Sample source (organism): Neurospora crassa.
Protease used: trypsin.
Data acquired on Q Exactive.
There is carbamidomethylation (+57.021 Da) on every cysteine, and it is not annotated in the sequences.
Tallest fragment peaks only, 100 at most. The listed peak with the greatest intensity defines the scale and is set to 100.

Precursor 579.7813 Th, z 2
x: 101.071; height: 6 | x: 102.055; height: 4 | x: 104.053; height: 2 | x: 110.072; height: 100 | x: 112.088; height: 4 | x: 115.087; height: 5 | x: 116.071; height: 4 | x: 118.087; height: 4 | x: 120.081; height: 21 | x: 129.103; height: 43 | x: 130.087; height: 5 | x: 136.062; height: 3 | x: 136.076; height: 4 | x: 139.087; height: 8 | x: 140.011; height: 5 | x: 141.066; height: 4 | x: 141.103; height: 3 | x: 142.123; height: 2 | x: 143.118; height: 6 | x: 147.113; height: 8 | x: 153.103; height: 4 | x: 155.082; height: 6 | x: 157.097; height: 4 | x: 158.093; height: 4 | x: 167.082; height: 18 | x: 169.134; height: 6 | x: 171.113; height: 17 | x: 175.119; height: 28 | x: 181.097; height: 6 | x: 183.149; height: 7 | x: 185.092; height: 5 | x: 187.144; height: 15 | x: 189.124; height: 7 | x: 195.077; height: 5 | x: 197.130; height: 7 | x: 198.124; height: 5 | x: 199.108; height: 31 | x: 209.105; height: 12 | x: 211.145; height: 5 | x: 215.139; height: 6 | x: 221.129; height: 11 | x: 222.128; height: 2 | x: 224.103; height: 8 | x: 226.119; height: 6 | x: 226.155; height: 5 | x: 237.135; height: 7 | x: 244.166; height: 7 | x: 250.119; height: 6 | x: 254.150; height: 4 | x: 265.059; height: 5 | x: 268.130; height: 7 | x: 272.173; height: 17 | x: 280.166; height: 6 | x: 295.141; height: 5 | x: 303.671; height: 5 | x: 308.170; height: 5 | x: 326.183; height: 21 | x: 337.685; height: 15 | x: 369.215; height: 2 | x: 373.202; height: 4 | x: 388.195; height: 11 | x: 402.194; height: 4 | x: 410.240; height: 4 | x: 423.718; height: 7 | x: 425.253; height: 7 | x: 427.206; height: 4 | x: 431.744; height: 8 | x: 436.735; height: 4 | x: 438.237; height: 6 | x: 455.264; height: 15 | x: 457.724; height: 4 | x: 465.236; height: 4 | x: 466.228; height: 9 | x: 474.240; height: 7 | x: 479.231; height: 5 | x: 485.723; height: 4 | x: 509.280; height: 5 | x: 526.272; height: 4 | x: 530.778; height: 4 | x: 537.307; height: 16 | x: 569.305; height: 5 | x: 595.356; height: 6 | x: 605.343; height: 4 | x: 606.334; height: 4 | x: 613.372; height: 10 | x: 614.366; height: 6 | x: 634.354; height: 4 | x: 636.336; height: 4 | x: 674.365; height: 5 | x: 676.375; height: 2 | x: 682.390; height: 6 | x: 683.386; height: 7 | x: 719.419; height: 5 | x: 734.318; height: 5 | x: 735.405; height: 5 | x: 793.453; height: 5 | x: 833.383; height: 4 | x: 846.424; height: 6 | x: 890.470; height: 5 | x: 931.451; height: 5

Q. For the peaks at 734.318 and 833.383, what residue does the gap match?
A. The gap comes to 99.065. The residue that fits is valine (V), residue mass 99.068.

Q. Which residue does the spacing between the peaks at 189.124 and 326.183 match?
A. The step is 137.059; histidine (H) has residue mass 137.059 and matches it.

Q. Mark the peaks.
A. 118.087 = y1+ +V; 189.124 = y2+ +A; 326.183 = y3+ +H; 425.253 = y4+ +V; 595.356 = y6+ +GI; 793.453 = y8+ +PT; 199.108 = b2+ +TP; 734.318 = b7+; 833.383 = b8+ +V; 485.723 = b9++ +H; 308.170 = y3-H2O+; 431.744 = y9-H3PO4++; 181.097 = b2-H2O+; 268.130 = b3-H3PO4+; 466.228 = b5-H3PO4+; 636.336 = b7-H3PO4+; 735.405 = b8-H3PO4+; 436.735 = b9-H3PO4++; 171.113 = a2+; 369.215 = internal PTGI; 605.343 = internal PTGIVH; 110.072 = imm H

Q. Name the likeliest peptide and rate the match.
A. TPS(+79.97)PTGIVHAV (very strong, 98%)